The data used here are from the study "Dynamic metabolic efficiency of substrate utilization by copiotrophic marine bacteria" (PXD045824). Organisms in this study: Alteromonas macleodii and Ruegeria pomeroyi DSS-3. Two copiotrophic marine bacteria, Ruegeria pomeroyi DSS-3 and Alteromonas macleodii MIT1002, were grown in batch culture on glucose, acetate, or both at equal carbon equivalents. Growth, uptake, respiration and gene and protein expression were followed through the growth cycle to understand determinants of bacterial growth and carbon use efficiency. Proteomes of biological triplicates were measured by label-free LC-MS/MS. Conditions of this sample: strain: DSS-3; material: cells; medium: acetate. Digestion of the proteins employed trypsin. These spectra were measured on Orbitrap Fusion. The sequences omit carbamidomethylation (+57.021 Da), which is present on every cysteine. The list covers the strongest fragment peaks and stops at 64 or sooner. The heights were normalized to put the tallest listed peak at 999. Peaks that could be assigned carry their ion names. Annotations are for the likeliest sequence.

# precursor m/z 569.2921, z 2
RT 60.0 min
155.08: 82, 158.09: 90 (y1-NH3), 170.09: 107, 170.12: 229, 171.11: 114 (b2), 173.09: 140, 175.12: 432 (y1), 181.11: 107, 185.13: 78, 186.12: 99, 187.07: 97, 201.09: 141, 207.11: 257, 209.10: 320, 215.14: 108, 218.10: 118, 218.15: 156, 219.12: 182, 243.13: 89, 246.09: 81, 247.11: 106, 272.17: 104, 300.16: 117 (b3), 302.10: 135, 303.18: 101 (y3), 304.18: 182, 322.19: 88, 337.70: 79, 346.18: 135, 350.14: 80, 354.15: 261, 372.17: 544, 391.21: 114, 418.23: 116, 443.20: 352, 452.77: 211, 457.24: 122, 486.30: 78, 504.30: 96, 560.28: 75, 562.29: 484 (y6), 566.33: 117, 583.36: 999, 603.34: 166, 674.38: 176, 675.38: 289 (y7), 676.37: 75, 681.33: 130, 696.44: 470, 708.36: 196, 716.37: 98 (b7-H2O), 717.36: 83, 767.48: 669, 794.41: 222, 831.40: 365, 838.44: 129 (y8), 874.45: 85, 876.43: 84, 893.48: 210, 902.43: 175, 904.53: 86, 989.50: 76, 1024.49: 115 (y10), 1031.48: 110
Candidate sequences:
- LGEYLGTTAGR (90%)
Elemental formula: C49H80N14O17; Calculated mass: 1136.5826 Da; Bonds covered: 7 of 10; Measured neutral mass: 1136.570 Da